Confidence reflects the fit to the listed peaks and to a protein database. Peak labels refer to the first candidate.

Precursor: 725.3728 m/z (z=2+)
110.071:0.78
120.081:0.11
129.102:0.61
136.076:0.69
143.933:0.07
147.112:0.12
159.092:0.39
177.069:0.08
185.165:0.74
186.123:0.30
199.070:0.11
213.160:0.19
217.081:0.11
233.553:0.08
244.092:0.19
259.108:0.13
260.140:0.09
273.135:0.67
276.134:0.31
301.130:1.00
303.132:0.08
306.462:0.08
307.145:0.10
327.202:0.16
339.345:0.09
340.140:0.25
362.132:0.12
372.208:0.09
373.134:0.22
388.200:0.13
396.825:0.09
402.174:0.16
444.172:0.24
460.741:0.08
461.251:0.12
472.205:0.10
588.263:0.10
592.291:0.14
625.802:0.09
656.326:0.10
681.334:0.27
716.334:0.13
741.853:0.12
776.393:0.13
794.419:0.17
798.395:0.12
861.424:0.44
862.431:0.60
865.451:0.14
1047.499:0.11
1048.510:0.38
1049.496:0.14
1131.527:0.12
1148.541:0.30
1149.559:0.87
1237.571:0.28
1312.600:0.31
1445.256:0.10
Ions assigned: y2 +WA (276.13); y4 +GK (461.25); y6 +GY (681.33); y7 +L (794.42); y8 +A (865.45); y11 +NEE (1237.57); b2 +IV (213.16); b3 +N (327.20); b6 +EEA (656.33); a2 (185.17); NEE internal (373.13); NEEA internal (444.17); VNEE internal (472.21); Y immonium (136.08); W immonium (159.09)
Peptide call: IVNEEALGYGKWA, probability 99%
Mods: none; Monoisotopic mass: 1448.7300 Da; Intensity explained: 29%; Backbone bonds with an ion: 7 of 12; Observed mass: 1448.731 Da; Order not shown by the fragments: I1-V2, G8-Y9, G10-K11, W12-A13

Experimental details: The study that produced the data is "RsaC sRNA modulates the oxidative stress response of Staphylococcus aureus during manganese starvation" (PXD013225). This sample is of Staphylococcus aureus origin. Experimental condition: material: cytoplasmic proteins; method: label-free nanoLC-MS/MS. Proteolytic enzyme: trypsin.